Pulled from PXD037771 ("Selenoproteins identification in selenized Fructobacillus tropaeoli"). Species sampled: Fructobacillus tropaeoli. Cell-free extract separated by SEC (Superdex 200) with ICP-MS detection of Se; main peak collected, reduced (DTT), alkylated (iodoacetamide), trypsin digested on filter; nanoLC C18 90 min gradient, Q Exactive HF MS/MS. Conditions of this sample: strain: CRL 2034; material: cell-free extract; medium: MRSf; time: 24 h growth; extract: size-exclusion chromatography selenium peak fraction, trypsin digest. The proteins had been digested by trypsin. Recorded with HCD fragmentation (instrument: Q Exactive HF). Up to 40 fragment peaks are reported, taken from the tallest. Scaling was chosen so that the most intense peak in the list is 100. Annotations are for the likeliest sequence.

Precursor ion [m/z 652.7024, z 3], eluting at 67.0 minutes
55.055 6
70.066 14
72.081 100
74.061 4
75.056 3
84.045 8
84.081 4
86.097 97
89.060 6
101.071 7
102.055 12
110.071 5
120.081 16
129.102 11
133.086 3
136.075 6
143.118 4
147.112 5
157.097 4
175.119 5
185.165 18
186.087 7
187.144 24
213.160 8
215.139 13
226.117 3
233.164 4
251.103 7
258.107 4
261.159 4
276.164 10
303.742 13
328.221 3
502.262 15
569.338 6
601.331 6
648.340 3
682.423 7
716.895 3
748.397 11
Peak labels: {"immonium V": 72.081, "immonium L/I": 86.097, "VI-CO internal": 185.165, "immonium F": 120.081, "y4": 502.262, "immonium P": 70.066, "immonium E": 102.055, "y6": 748.397, "y2": 276.164, "immonium E-H2O": 84.045, "VI internal": 213.160, "immonium Q": 101.071, "b6": 682.423, "GQ internal": 186.087, "y5": 601.331, "b5": 569.338, "y1": 175.119, "immonium T": 74.061, "IF internal": 261.159, "IF-CO internal": 233.164, "QE internal": 258.107}
Ranking:
* RLGELLGQEVIFVPETR 0.90
Modifications: none | Theoretical neutral mass: 1955.0840 Da | Explained intensity: 74% | Bonds covered: 7 of 16 | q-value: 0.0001 | Protein: Phosphoglycerate kinase (pgk, A0A3F3H4C0) | Residues: 80-96